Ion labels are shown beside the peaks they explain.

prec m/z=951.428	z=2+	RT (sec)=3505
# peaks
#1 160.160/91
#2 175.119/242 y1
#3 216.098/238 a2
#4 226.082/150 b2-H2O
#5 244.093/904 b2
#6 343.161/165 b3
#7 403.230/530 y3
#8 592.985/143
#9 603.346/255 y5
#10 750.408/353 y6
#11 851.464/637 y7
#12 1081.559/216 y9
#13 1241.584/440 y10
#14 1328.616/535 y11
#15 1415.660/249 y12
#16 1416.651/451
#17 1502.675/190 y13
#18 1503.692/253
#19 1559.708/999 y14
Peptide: NEVGSSSC[+57.0215]ETTFTVLDR
P(correct): 99%
Not ruled out: none
Mods: carbamidomethylation on C8 | Bonds covered: 12 of 16 | Source protein: Titin (Ttn, A2ASS6) | Protein positions: 4981-4997 | Protein's organism: Mus musculus | Measured neutral mass: 1900.841 Da

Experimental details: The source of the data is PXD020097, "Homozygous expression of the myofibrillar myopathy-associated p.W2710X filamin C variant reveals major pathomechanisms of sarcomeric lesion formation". Source organism: Mus musculus. Experimental condition: material: soleus muscle fiber sarcoplasm, laser-microdissected; extract: tryptic digest. The proteins underwent trypsin digestion. Data acquired on Q Exactive.